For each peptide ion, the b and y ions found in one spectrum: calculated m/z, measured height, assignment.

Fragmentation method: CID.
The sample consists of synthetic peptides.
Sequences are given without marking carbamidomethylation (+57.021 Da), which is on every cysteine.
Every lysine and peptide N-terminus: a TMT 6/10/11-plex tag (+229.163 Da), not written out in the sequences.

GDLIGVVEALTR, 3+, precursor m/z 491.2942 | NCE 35
| 175.119 | 0.10 | y1;
| 276.167 | 0.49 | y2;
| 295.169 | 0.04 | y5^2;
| 344.703 | 0.40 | y6^2;
| 389.251 | 0.33 | y3;
| 394.237 | 0.08 | y7^2;
| 402.219 | 0.03 | b2;
| 422.748 | 0.29 | y8^2;
| 460.288 | 0.42 | y4;
| 479.290 | 1.00 | y9^2;
| 515.303 | 0.07 | b3;
| 535.832 | 0.03 | y10^2;
| 589.330 | 0.62 | y5;
| 593.346 | 0.03 | y11^2;
| 628.387 | 0.17 | b4;
| 685.408 | 0.24 | b5;
| 688.399 | 0.31 | y6;
| 784.477 | 0.40 | b6;
| 787.467 | 0.01 | y7;
| 844.489 | 0.06 | y8;
| 883.545 | 0.04 | b7;
| 1083.625 | 0.01 | b9

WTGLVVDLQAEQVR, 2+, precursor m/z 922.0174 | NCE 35
| 402.246 | 0.07 | y3;
| 416.250 | 0.22 | b1;
| 479.751 | 0.03 | y8^2;
| 517.297 | 0.13 | b2;
| 529.285 | 0.04 | y9^2;
| 531.289 | 0.03 | y4;
| 574.319 | 0.14 | b3;
| 578.820 | 0.30 | y10^2;
| 602.326 | 0.06 | y5;
| 635.362 | 0.03 | y11^2;
| 687.403 | 0.33 | b4;
| 714.396 | 0.03 | y13^2;
| 730.384 | 0.07 | y6;
| 786.471 | 0.97 | b5;
| 843.468 | 1.00 | y7;
| 885.540 | 0.35 | b6;
| 958.495 | 0.25 | y8;
| 1000.567 | 0.68 | b7;
| 1057.564 | 0.26 | y9;
| 1113.651 | 0.10 | b8;
| 1156.632 | 0.23 | y10;
| 1241.709 | 0.10 | b9;
| 1269.716 | 0.06 | y11;
| 1312.746 | 0.06 | b10;
| 1326.738 | 0.24 | y12;
| 1427.785 | 0.37 | y13;
| 1441.789 | 0.06 | b11;
| 1569.847 | 0.03 | b12;
| 1668.916 | 0.08 | b13

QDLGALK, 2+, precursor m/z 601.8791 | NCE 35
| 358.229 | 0.18 | b1;
| 376.276 | 0.30 | y1;
| 473.256 | 1.00 | b2;
| 489.360 | 0.18 | y2;
| 560.397 | 0.11 | y3;
| 586.340 | 0.20 | b3;
| 617.418 | 0.37 | y4;
| 643.361 | 0.11 | b4;
| 714.398 | 0.20 | b5;
| 730.502 | 0.80 | y5;
| 827.482 | 0.19 | b6;
| 845.529 | 0.38 | y6

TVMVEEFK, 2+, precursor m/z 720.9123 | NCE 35
| 331.218 | 0.57 | b1;
| 376.276 | 1.00 | y1;
| 430.286 | 0.45 | b2;
| 440.753 | 0.04 | y5^2;
| 506.273 | 0.15 | y6^2;
| 523.344 | 0.85 | y2;
| 555.807 | 0.08 | y7^2;
| 561.327 | 0.85 | b3;
| 652.387 | 0.60 | y3;
| 660.395 | 0.72 | b4;
| 781.429 | 0.81 | y4;
| 789.438 | 0.55 | b5;
| 880.498 | 0.77 | y5;
| 918.480 | 0.72 | b6;
| 1011.538 | 0.83 | y6;
| 1065.549 | 0.42 | b7;
| 1110.607 | 0.57 | y7